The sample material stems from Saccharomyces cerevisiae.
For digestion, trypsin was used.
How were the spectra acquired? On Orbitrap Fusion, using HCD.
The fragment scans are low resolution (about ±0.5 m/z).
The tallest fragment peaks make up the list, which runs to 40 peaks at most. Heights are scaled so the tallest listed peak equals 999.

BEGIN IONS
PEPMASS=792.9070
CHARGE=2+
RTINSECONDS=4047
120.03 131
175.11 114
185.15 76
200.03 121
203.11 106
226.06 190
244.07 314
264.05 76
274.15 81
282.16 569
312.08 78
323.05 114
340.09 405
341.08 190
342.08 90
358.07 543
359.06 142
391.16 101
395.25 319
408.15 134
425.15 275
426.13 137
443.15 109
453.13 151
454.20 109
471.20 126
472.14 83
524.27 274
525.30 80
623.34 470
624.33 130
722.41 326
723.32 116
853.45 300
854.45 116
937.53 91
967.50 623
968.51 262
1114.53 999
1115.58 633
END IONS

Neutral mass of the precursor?
1583.799 Da, where the mass equals 2 times (m/z − 1.00728).

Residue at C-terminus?
The residue is arginine (R).

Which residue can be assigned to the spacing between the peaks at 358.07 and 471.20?
Between the peaks lies a gap of 113.13, matching leucine or isoleucine (L/I), for which the residue mass is 113.08.

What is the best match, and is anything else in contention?
ENNIFNMVVEIPR[Label:13C(6)15N(4)]
Assignment confidence: very strong, 99%

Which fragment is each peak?
185.15: y1, 282.16: y2, 395.25: y3, 524.27: y4, 623.34: y5, 722.41: y6, 853.45: y7, 967.50: y8, 1114.53: y9, 244.07: b2, 358.07: b3, 471.20: b4, 264.05: y2-H2O, 226.06: b2-H2O, 340.09: b3-H2O, 453.13: b4-H2O, 443.15: a4, 120.03: immonium F, 359.06: b3 iso1, 525.30: y4 iso1, 624.33: y5 iso1, 723.32: y6 iso1, 854.45: y7 iso1, 968.51: y8 iso1, 1115.58: y9 iso1

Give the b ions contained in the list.
b2, b3 and b4.

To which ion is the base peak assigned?
Peak m/z 1114.53 -> y9: the last 9 residues (FNMVVEIPR), charge 1+.

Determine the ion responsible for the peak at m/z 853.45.
m/z 853.45 is assigned as y7, that is, the last 7 residues (MVVEIPR), charge 1+.

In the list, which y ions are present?
y1, y2, y3, y4, y5, y6, y7, y8 and y9.